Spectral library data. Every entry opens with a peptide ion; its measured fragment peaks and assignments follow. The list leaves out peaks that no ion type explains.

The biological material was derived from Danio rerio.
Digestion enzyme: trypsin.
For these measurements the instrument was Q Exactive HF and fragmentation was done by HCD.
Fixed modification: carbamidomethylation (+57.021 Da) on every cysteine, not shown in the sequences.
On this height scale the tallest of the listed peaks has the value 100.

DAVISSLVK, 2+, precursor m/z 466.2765
* 129.1028 (14) "y1-H2O"
* 130.0865 (11) "y1-NH3"
* 143.1181 (8) "int AV-CO"
* 147.1129 (19) "y1"
* 157.0612 (7) "int SS-H2O"
* 159.0768 (89) "a2"
* 171.1133 (7) "int AV"
* 173.1290 (4) "int IS-CO"
* 175.0714 (4) "int SS"
* 185.1650 (25) "int VI-CO"
* 187.0717 (91) "b2"
* 201.1239 (8) "int IS"
* 213.1600 (9) "int VI"
* 246.1818 (18) "y2"
* 258.1468 (8) "a3"
* 270.1454 (18) "int ISS-H2O"
* 286.1397 (29) "b3"
* 288.1559 (17) "int ISS"
* 300.1918 (4) "int VIS"
* 359.2648 (4) "y3"
* 373.2433 (6) "y7++"
* 387.2242 (15) "int VISS"
* 401.2414 (8) "int ISSL"
* 446.2973 (11) "y4"
* 533.3305 (72) "y5"
* 628.4047 (5) "y6-H2O"
* 629.3799 (5) "y6-NH3"
* 646.4146 (100) "y6"
* 745.4811 (44) "y7"
Assignment confidence: almost certain

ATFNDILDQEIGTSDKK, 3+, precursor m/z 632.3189
* 120.0814 (100) "Imm-F"
* 129.1030 (25) "y1-H2O"
* 130.0861 (12) "y1-NH3"
* 145.0975 (30) "a2"
* 147.1133 (24) "y1"
* 173.0932 (21) "b2"
* 275.2097 (18) "y2"
* 617.3193 (21) "y11++"
* 635.3358 (44) "y6"
* 731.3806 (13) "y13++"
* 748.4194 (20) "y7"
* 788.3987 (23) "y14++"
* 861.9321 (19) "y15++"
* 877.4644 (13) "y8"
* 1120.5591 (17) "y10"
* 1233.6334 (19) "y11"
Assignment confidence: almost certain

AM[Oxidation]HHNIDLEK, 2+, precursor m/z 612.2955
* 110.0721 (62) "Imm-H"
* 129.1028 (57) "y1-H2O"
* 130.0868 (41) "y1-NH3"
* 147.1133 (59) "y1"
* 258.1450 (31) "y2-H2O"
* 276.1559 (25) "y2"
* 292.1408 (21) "b3-CH4SO"
* 356.1386 (12) "b3"
* 389.2406 (34) "y3"
* 418.1803 (30) "b7++"
* 480.2225 (12) "int HNID"
* 503.2604 (79) "y8++"
* 576.7760 (11) "y9++"
* 580.2985 (100) "precursor-CH4SO++"
* 731.3958 (39) "y6"
* 771.3521 (22) "b7-CH4SO"
* 835.3544 (30) "b7"
* 868.4529 (56) "y7"
* 884.4410 (15) "b8-CH4SO"
* 948.4383 (15) "b8"
* 1005.5150 (32) "y8"
* 1013.4774 (17) "b9-CH4SO"
* 1077.4838 (13) "b9"
Assignment confidence: almost certain

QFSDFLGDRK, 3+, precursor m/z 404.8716
* 120.0813 (100) "Imm-F"
* 129.1024 (8) "y1-H2O"
* 130.0866 (2) "y1-NH3"
* 147.1131 (3) "y1"
* 152.1108 (5) "y2++"
* 175.0711 (3) "int SD-CO"
* 203.0657 (6) "int SD"
* 233.1652 (11) "int FL-CO"
* 235.1076 (7) "int FS"
* 238.1350 (4) "y4++"
* 248.1404 (5) "a2"
* 258.1242 (5) "b2-H2O"
* 259.1073 (6) "b2-NH3"
* 261.1590 (3) "int FL"
* 263.1025 (3) "int DF"
* 276.1361 (2) "b2"
* 294.6767 (5) "y5++"
* 303.2141 (11) "y2"
* 329.1567 (3) "int GDR"
* 332.1263 (2) "int FSD-H2O"
* 345.1565 (3) "b3-H2O"
* 350.1358 (8) "int FSD"
* 368.2115 (13) "y6++"
* 398.8686 (3) "precursor-H2O+++"
* 417.2164 (2) "y7-NH3++"
* 418.2426 (4) "y3"
* 425.7252 (8) "y7++"
* 457.2535 (4) "y4-H2O"
* 458.2397 (3) "y4-NH3"
* 460.1839 (28) "b4-H2O"
* 463.2222 (2) "int SDFL"
* 469.2432 (19) "y8++"
* 475.2630 (88) "y4"
* 478.1974 (2) "b4"
* 588.3470 (28) "y5"
* 607.2473 (14) "b5-H2O"
* 735.4166 (9) "y6"
* 850.4456 (2) "y7"
* 937.4743 (2) "y8"
Assignment confidence: almost certain

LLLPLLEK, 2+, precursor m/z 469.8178
* 129.1025 (9) "y1-H2O"
* 147.1128 (8) "y1"
* 183.1500 (7) "int LP-CO"
* 199.1809 (100) "a2"
* 211.1442 (16) "int LP"
* 227.1758 (84) "b2"
* 276.1541 (8) "y2"
* 300.1927 (6) "y5++"
* 324.2285 (19) "int LLP"
* 340.2584 (4) "b3"
* 389.2408 (16) "y3"
* 437.3134 (6) "b4"
* 453.2703 (14) "int PLLE"
* 502.3217 (10) "y4"
* 599.3776 (82) "y5"
* 694.4498 (9) "y6-H2O"
* 712.4617 (74) "y6"
* 825.5451 (13) "y7"
Assignment confidence: almost certain

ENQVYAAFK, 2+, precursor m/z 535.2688
* 120.0813 (100) "Imm-F"
* 129.1027 (36) "y1-H2O"
* 130.0868 (16) "y1-NH3"
* 136.0760 (24) "Imm-Y"
* 147.1133 (29) "y1"
* 226.0826 (21) "b2-H2O"
* 244.0931 (10) "b2"
* 294.1842 (19) "y2"
* 306.1461 (15) "int YAA"
* 354.1404 (39) "b3-H2O"
* 365.2191 (15) "y3"
* 436.2573 (22) "y4"
* 453.2161 (11) "int YAAF"
* 599.3208 (52) "y5"
* 698.3892 (19) "y6"
Assignment confidence: almost certain